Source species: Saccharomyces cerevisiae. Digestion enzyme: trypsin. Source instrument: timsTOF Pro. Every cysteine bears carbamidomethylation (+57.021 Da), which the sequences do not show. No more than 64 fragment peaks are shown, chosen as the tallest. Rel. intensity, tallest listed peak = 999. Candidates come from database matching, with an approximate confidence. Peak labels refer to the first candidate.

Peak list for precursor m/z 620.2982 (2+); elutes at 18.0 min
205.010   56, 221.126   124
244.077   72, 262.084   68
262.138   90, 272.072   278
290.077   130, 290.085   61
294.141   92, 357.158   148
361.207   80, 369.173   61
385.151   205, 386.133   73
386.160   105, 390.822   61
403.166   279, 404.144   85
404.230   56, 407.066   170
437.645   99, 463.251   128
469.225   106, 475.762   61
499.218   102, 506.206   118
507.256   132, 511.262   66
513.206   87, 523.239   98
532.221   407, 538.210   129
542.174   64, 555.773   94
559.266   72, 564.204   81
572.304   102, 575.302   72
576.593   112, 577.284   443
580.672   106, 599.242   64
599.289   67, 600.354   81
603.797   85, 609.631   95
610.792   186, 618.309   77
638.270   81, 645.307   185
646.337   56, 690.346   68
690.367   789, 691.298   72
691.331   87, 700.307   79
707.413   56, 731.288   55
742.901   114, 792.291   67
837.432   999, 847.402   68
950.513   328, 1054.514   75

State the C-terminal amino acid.
Lysine (K).

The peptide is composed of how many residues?
10 residues in total.

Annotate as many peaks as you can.
| m/z | ion |
|---|---|
| 262.14 | y2 +DK |
| 361.21 | y3 +V |
| 577.28 | y5 +DT |
| 690.37 | y6 +L |
| 837.43 | y7 +F |
| 950.51 | y8 +L |
| 475.76 | y8(2+) |
| 555.77 | y9(2+) +C |
| 290.08 | b2 +EC |
| 403.17 | b3 +L |
| 559.27 | y5-H2O |
| 272.07 | b2-H2O |
| 385.15 | b3-H2O |
| 532.22 | b4-H2O |
| 645.31 | b5-H2O |
| 262.08 | a2 |

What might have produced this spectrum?
ECLFLDTVDK [confident, 99%]

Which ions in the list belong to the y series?
y2, y3, y5, y6, y7, y8 and y9.

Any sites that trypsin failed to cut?
It has none.

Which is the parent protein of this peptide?
ATP-dependent RNA helicase MSS116, mitochondrial (MSS116, P15424), residues 324 to 333.

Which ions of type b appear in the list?
b2 and b3.